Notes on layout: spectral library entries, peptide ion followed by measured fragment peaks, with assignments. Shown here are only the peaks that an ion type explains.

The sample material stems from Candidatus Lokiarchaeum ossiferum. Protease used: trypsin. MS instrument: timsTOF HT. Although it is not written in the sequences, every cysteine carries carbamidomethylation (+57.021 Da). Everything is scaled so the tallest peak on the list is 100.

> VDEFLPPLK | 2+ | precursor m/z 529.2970
• mz:326.134 int:6 (b3-H2O)
• mz:357.243 int:5 (y3)
• mz:392.143 int:20 (internal-DEF)
• mz:436.288 int:5 (y4-H2O)
• mz:454.299 int:100 (y4)
• mz:567.382 int:15 (y5)
• mz:576.299 int:11 (a5)
• mz:604.292 int:11 (b5)
• mz:714.455 int:22 (y6)
• mz:843.499 int:54 (y7)
• mz:940.519 int:5 (y8-H2O)
• mz:958.522 int:77 (y8)
Confidence: secure

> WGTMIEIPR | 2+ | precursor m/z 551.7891
• mz:272.171 int:12 (y2)
• mz:345.158 int:14 (b3)
• mz:421.231 int:7 (y7-H2O^2)
• mz:514.300 int:48 (y4)
• mz:542.780 int:6 (precursor-H2O^2)
• mz:543.277 int:93 (precursor-NH3^2)
• mz:627.383 int:73 (y5)
• mz:758.420 int:48 (y6)
• mz:859.469 int:43 (y7)
• mz:898.476 int:17 (y8-H2O)
• mz:916.491 int:100 (y8)
Confidence: secure